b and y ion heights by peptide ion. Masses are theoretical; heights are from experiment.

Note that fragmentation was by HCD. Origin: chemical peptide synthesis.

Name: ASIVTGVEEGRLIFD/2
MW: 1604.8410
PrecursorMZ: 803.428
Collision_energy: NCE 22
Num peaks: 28
272.160 27 b_3
281.113 100 y_2
371.229 31 b_4
394.197 8 y_3
472.277 16 b_5
507.281 6 y_4
529.298 12 b_6
550.291 40 b_11^2
606.833 59 b_12^2
618.317 10 y_11^2
628.366 19 b_7
663.375 39 b_13^2
663.382 39 y_5
667.851 14 y_12^2
720.404 21 y_6
724.393 6 y_13^2
736.909 25 b_14^2
757.409 5 b_8
849.446 17 y_7
886.452 4 b_9
978.489 48 y_8
1077.557 14 y_9
1099.574 14 b_11
1134.579 57 y_10
1212.658 42 b_12
1235.627 66 y_11
1325.742 72 b_13
1334.695 13 y_12

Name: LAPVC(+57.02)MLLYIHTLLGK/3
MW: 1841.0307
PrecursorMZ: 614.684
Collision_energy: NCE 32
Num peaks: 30
147.113 28 y_1
185.128 79 b_2
204.134 80 y_2
282.181 6 b_3
317.218 44 y_3
334.708 55 y_6^2
381.250 1 b_4
391.250 20 y_7^2
430.302 27 y_4
472.782 24 y_8^2
529.324 21 y_9^2
531.350 63 y_5
541.280 15 b_5
585.866 22 y_10^2
651.386 26 y_11^2
668.409 100 y_6
672.321 5 b_6
731.401 99 y_12^2
780.936 31 y_13^2
781.493 51 y_7
785.405 4 b_7
829.462 37 y_14^2
864.981 5 y_15^2
944.556 72 y_8
1057.641 49 y_9
1061.552 1 b_9
1170.724 30 y_10
1301.765 15 y_11
1461.796 12 y_12
1560.864 2 y_13

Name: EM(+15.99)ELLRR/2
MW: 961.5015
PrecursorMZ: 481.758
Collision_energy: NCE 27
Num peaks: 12
175.119 80 y_1
277.085 11 b_2
279.198 31 y_4^2
331.220 5 y_2
343.719 11 y_5^2
406.128 6 b_3
417.237 100 y_6^2
444.304 11 y_3
519.212 4 b_4
557.388 13 y_4
686.431 9 y_5
788.397 34 b_6

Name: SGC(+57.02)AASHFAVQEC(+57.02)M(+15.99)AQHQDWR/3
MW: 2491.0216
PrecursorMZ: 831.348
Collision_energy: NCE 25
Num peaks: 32
175.119 6 y_1
305.091 6 b_3
361.198 82 y_2
371.175 3 y_5^2
376.129 3 b_4
435.204 2 y_6^2
447.166 8 b_5
604.284 8 y_4
624.256 7 y_9^2
671.257 6 b_7
688.777 3 y_10^2
741.343 9 y_5
752.806 3 y_11^2
802.341 11 y_12^2
818.325 5 b_8
837.859 13 y_13^2
869.401 5 y_6
889.362 5 b_9
911.393 16 y_14^2
940.438 3 y_7
944.880 5 b_17^2
979.923 17 y_15^2
988.431 7 b_10
1008.909 6 b_18^2
1023.439 26 y_16^2
1058.957 12 y_17^2
1066.423 100 b_19^2
1094.476 11 y_18^2
1116.489 3 b_11
1159.462 2 b_20^2
1245.532 3 b_12
1247.504 2 y_9

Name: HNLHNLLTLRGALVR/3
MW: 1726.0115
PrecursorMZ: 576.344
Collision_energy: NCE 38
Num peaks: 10
175.119 100 y_1
252.109 57 b_2
308.651 14 b_5^2
365.193 32 b_3
515.330 13 y_5
556.369 7 y_10^2
613.391 34 y_11^2
681.920 48 y_12^2
738.462 47 y_13^2
795.484 58 y_14^2